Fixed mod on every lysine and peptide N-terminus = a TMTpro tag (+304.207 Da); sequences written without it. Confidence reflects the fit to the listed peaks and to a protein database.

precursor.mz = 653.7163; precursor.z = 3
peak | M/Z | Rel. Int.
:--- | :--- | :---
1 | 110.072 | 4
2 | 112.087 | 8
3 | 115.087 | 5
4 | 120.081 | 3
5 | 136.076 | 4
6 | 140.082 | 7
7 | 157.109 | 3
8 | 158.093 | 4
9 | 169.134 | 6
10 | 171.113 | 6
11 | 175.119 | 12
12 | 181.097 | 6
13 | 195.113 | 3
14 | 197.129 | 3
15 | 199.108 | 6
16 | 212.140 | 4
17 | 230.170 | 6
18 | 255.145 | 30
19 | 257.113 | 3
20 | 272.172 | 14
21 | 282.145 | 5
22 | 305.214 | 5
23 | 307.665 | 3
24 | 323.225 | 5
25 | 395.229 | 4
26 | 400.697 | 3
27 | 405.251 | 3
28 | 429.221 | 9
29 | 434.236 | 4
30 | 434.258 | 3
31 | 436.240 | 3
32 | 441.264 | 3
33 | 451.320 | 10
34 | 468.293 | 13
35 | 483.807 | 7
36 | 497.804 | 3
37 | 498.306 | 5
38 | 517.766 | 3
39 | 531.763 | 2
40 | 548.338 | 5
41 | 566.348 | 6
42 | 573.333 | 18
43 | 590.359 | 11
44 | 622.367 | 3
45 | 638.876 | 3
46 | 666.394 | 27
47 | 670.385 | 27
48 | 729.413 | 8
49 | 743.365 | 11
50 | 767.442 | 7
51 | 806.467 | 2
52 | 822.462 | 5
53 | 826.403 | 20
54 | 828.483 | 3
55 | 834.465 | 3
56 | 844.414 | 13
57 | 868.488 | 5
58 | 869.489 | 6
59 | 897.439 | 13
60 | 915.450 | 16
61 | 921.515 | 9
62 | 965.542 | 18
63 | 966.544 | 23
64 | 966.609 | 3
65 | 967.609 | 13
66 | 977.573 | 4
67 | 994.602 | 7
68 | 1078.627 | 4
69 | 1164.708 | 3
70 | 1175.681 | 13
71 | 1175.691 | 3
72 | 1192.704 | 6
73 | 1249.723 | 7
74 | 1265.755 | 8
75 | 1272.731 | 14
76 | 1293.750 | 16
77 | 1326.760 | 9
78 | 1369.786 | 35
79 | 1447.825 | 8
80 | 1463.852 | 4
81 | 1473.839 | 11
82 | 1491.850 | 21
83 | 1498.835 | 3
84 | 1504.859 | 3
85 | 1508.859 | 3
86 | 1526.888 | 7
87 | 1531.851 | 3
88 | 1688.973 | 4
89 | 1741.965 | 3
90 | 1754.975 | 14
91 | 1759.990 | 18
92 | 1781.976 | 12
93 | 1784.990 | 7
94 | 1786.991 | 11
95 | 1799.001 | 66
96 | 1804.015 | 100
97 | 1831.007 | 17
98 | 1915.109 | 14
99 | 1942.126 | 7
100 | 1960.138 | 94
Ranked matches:
1) ERPPPLPTTPTPVPR - 99%
Calculated monoisotopic mass: 1958.1274 Da | Precursor mass error: -0.2 ppm | Bond coverage: 12 of 14 | Precursor neutral mass: 1958.127 Da | Order not fixed by the main ion series: P10-T11, P12-V13
Fragment annotation: 1369.786 y13; 255.145 y2-NH3; 670.385 b3-NH3; 666.394 y6; 1491.850 b11; 965.542 y9; 573.333 b2-NH3; 1293.750 b9; 1272.731 y12; 272.172 y2; 1175.681 y11; 468.293 y4; 175.119 y1; 1473.839 b11-H2O; 590.359 b2; 1265.755 a9; 112.087 R-NH3 immonium; 767.442 y7; 994.602 b6; 1192.704 b8; 305.214 intact tag; 868.488 y8; 1078.627 y10; 158.093 y1-NH3; 395.229 internal PTPV; 977.573 b6-NH3; 1463.852 a11; 1508.859 y14-NH3; 497.804 b6++; 434.258 b1; 966.609 a6; 1164.708 a8; 157.109 y1-H2O; 405.251 internal PPPL; 441.264 b5++

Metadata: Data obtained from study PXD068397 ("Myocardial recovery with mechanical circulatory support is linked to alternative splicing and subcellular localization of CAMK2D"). Taxonomy: Homo sapiens. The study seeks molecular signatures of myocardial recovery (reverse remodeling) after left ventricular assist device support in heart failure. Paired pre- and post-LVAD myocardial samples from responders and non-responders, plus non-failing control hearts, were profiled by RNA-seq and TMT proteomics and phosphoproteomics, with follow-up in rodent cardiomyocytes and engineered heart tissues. Enzyme: trypsin. MS used: Q Exactive HF-X. Peaks come from MaxQuant's processed lists, in which most multiply charged fragments are given as 1+.